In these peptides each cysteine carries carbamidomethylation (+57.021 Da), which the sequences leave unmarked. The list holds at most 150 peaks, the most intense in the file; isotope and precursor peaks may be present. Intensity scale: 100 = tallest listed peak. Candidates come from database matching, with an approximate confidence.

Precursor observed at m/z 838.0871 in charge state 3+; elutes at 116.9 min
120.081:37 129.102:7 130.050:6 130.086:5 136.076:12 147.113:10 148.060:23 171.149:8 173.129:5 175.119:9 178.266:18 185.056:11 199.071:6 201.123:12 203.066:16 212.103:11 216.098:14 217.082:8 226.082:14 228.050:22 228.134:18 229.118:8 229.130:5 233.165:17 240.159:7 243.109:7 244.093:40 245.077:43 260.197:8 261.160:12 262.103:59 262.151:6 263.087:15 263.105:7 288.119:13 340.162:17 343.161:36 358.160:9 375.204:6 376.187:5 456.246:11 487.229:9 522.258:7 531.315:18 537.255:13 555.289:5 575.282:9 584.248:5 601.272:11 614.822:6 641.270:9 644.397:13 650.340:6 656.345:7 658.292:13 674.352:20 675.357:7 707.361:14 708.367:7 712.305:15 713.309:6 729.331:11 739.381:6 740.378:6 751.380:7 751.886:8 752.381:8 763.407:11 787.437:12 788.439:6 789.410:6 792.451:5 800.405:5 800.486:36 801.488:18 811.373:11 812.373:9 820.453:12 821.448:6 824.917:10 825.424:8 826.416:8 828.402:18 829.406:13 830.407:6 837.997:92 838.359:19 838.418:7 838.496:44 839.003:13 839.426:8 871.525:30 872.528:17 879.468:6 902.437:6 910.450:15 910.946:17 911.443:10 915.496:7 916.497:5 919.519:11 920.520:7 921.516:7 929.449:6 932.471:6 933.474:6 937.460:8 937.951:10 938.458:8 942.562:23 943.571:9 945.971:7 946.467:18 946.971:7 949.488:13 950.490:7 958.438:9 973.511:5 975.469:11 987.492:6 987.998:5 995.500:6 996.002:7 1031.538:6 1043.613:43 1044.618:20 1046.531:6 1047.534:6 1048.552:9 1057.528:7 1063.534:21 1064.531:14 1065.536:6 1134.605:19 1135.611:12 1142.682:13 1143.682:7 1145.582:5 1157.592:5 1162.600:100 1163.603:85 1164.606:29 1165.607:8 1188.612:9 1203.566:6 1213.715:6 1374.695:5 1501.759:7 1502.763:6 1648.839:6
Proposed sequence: NEVIGIHWGGVPNEFNGAVFINE
Estimated confidence: 90%
Elemental formula: C115H166N30O34 | Theoretical neutral mass: 2511.2183 Da | Matched intensity: 37% | Bonds covered: 11 of 22 | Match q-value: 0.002 | Species: Staphylococcus aureus | Measured neutral mass: 2511.239 Da | Cleavage: one end was not made by the enzyme
Matched peaks: y1 = 148.06, y2 = 262.10, y4 = 522.26, b2 = 244.09, b3 = 343.16, b4 = 456.25, b7 = 763.41, b8 = 949.49, b10 = 1063.53, b11 = 1162.60, b18^2 = 946.47, y1-H2O = 130.05, y2-NH3 = 245.08, y3-NH3 = 358.16, y6-H2O = 674.35, b2-H2O = 226.08, b8-NH3 = 932.47, b11-NH3 = 1145.58, b18-H2O^2 = 937.46, a2 = 216.10, a11 = 1134.61, int GAV = 228.13, int NGA = 243.11, int FIN = 375.20, F immonium = 120.08, y2 13C = 263.11, y6-H2O 13C = 675.36, b8-NH3 13C = 933.47, b18^2 13C = 946.97, b8 13C = 950.49, b10 13C = 1064.53, b10 13C2 = 1065.54, a11 13C = 1135.61, b11 13C = 1163.60, b11 13C2 = 1164.61, b11 13C3 = 1165.61

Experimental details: Origin (species): Saccharomyces cerevisiae. The sample: material: recombinant full-length Sgo1 with condensin holo-complex; treatment: BS3 crosslinking; extract: gel band, GluC then trypsin digest. Protease used: trypsin. Instrument | Orbitrap Fusion Lumos.